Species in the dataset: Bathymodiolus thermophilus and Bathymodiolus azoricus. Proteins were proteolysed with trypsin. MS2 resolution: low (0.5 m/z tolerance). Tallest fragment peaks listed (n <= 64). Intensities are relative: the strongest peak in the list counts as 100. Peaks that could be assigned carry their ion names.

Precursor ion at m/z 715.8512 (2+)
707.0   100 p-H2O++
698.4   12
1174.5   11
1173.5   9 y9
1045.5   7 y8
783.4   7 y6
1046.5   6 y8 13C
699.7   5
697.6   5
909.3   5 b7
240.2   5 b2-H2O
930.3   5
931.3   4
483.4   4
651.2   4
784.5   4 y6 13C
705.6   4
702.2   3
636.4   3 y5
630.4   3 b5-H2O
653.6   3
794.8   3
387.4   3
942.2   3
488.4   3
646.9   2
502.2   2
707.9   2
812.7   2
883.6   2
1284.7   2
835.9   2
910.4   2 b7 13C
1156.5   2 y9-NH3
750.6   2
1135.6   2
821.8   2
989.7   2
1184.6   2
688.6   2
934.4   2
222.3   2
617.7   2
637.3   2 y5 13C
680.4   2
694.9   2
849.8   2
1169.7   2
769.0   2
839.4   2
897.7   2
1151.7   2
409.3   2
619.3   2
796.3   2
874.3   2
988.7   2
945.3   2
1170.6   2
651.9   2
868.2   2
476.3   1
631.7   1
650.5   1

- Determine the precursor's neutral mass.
  It comes to 1429.688 Da, via (m/z − 1.00728) × 2.

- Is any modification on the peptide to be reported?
  No modifications to list.

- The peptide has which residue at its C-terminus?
  K, that is, lysine.

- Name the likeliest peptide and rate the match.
  #1 EKQDFFNLFDK: 99%

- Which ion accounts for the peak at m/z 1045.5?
  mz=1045.5; ion=y8; description=the last 8 residues (DFFNLFDK), charge 1+